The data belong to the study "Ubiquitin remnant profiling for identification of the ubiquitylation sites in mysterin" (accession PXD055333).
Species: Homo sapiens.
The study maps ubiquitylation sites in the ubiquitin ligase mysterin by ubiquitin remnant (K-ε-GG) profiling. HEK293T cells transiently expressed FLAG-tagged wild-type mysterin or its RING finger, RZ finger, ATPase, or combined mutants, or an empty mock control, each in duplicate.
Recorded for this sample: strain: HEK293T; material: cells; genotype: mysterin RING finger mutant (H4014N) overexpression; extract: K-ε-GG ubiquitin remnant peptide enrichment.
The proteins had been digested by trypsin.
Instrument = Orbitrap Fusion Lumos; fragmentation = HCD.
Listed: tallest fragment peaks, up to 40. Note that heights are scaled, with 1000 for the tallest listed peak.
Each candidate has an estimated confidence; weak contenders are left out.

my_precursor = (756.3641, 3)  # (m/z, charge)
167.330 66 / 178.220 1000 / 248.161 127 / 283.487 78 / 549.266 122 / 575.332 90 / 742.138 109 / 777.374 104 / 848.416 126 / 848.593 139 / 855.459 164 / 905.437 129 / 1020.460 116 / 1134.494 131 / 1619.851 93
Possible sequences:
- GNQK[GG]LIAMYNDGAEVWDTK	0.90
Theoretical neutral mass: 2266.0688 Da | Matched intensity: 33% | Backbone bonds with an ion: 7 of 18 | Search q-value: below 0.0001 | From protein: WD repeat-containing protein 11 (WDR11, Q9BZH6) | Residues whose order the peaks leave open: G1-Y9, E14-V15, W16-D17, T18-K19
What each peak is:
mz,ion
248.161,y2
549.266,y4
777.374,y6
848.416,y7
905.437,y8
1020.460,y9
1134.494,y10